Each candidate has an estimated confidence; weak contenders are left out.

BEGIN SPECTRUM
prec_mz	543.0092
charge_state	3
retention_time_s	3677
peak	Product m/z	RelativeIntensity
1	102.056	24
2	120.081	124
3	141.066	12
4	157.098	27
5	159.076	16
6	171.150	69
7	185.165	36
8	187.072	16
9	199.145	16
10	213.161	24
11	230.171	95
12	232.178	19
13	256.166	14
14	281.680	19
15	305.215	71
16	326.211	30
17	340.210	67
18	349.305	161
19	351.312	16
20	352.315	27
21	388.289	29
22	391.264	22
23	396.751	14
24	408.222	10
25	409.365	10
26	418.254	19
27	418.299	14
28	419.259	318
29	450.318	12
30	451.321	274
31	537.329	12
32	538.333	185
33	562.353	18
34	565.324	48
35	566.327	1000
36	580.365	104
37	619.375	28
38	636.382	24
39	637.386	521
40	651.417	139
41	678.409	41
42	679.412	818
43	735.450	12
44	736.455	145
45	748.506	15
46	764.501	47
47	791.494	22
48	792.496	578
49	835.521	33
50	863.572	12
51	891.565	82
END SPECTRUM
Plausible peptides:
#1 [+304.2071]-NFILVVGEK[+304.2071]	99%
Molecular formula: C64[13C]14H129N13[15N]4O19; Precursor error: +3.4 ppm; Bond coverage: 8 of 8; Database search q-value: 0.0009; Measured neutral mass: 1626.006 Da; Peptide ends: one end was not made by the enzyme
What each peak is: 566.33: b2 | 679.41: b3 | 792.50: b4 | 637.39: y3 | 419.26: b1 | 451.32: y1 | 538.33: a2 | 736.46: y4 | 651.42: a3 | 120.08: imm(F) | 580.37: y2 | 891.57: b5 | 305.22: tag ion | 171.15: VV-CO internal | 764.50: a4 | 185.17: LV-CO internal | 835.52: y5 | 619.38: y3-H2O | 157.10: VG internal | 102.06: imm(E) | 213.16: LV internal | 391.26: a1 | 281.68: y2-H2O(2+) | 562.35: y2-H2O | 159.08: GE-CO internal | 199.15: VV internal | 187.07: GE internal | 256.17: VVG internal | 537.33: parent-NH3(3+) | 863.57: a5

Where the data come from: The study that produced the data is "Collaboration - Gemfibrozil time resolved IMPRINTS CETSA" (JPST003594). Species: Homo sapiens. Recorded for this sample: strain: PC3; fraction: 18. Enzyme used for proteolysis: trypsin. The instrument was Q Exactive, and the fragmentation method was HCD.